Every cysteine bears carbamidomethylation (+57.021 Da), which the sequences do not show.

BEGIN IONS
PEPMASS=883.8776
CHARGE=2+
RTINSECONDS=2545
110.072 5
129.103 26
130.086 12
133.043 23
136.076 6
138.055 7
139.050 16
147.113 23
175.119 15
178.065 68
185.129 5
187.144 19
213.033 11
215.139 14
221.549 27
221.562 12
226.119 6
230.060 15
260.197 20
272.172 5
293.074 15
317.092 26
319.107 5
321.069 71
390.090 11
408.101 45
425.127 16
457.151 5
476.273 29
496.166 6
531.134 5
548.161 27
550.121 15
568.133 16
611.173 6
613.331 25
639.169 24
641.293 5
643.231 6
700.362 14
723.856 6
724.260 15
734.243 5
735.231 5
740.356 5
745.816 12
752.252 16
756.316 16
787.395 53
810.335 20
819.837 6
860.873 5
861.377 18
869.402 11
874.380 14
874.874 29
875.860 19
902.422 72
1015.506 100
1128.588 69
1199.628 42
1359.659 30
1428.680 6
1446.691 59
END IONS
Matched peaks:
y1 147.113
y2 260.197
y4 476.273
y5 613.331
y6 700.362
y7 787.395
y8 902.422
y9 1015.506
y10 1128.588
y11 1199.628
y12 1359.659
y13 1446.691
y13^2 723.856
b2 321.069
b3 408.101
b4 568.133
b5 639.169
b6 752.252
y1-H2O 129.103
y1-NH3 130.086
y13-H2O 1428.680
b3-H2O 390.090
b4-H2O 550.121
b6-H2O 734.243
a1 133.043
a2 293.074
a5 611.173
a6 724.260
precursor-H2O^2 874.874
int AL 185.129
int SCA 319.107
immonium H 110.072
Hits:
#1 CCSCALLDSSHSELK - 0.99
Modified residues: only the fixed ones
Formula: C69H115N21O27S3
Calculated mass: 1765.7433 Da
Precursor mass error: -1.5 ppm
Explained intensity: 67%
Bond coverage: 12 of 14
Observed mass: 1765.741 Da

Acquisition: Species of origin: Homo sapiens. Recorded for this sample: material: kidney tissue; method: LC-MS/MS, Q Exactive HF. Precursors were fragmented using HCD.